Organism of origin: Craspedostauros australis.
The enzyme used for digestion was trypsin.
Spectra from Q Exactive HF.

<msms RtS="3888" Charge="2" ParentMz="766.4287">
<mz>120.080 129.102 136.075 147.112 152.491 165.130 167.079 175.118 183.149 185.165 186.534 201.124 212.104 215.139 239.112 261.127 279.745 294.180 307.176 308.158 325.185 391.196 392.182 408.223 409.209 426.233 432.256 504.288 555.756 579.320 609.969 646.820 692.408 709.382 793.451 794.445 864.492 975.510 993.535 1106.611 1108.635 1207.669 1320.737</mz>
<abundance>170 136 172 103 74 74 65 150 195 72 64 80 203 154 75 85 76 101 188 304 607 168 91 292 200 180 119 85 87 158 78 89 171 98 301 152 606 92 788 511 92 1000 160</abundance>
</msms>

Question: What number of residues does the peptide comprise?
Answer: 14 residues long.

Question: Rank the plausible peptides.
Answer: NPITLEATLFSGLR
Match confidence: very high, 99%

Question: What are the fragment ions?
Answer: {"y11": 1207.669, "y9": 993.535, "b3": 325.185, "y8": 864.492, "y10": 1106.611, "b3-NH3": 308.158, "y7": 793.451, "b4-H2O": 408.223, "b2": 212.104, "b4-NH3": 409.209, "b3-H2O": 307.176, "b4": 426.233, "y6": 692.408, "imm. F": 120.080, "y12": 1320.737, "y5": 579.320, "int(IT)": 215.139, "y1": 175.118, "y4": 432.256, "y9-H2O": 975.510}

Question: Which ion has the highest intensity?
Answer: m/z 1207.669 represents y11, namely the last 11 residues (TLEATLFSGLR), charge 1+.